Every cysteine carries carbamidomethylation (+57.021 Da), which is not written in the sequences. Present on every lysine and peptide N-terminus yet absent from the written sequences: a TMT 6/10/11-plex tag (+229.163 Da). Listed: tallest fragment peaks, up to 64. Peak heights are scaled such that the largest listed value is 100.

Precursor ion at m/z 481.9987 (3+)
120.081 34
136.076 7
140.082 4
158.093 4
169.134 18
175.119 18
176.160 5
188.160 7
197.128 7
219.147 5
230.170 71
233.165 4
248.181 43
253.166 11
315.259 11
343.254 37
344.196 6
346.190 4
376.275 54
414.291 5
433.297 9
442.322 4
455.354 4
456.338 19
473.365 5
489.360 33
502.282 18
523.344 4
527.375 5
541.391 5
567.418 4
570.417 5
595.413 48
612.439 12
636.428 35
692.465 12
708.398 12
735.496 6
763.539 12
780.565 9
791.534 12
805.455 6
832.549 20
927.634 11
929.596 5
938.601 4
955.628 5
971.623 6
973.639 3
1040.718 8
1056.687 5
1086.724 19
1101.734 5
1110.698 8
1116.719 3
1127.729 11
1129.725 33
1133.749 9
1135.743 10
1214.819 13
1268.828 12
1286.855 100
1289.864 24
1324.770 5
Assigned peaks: 376.275 -> y1 +K, 489.360 -> y2 +L, 636.428 -> y3 +F, 735.496 -> y4 +V, 832.549 -> y5 +P, 1101.734 -> y7 +IR, 343.254 -> b1 +I, 456.338 -> b2 +I, 612.439 -> b3 +R, 955.628 -> b6 +PVF, 971.623 -> y6-17, 595.413 -> b3-17, 692.465 -> b4-17, 791.534 -> b5-17, 938.601 -> b6-17, 315.259 -> a1, 927.634 -> a6, 344.196 -> int. PVF, 120.081 -> imm F, 230.170 -> whole tag
Proposed sequence: IIRPVFLK
Conf.: 0.99
Runners-up: none close
Elemental formula: C65[13C]8H124N14[15N]2O13 | Calculated mass: 1442.9743 Da | Mass error: -0.0 ppm | Explained intensity: 46% | Backbone bonds with an ion: 7 of 7 | Precursor neutral mass: 1442.974 Da | Order taken from the database: none

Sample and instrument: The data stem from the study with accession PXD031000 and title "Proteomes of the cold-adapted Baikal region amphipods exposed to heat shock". Conditions of this sample: organism: Eulimnogammarus cyaneus; material: whole body; mixed conditions: heat shock (24.6 °C, 24 h), control 6 °C before and after exposition, pooled reference. Enzyme used for proteolysis: trypsin. Instrument used: Q Exactive. Note that fragments of known charge are reported as if singly charged.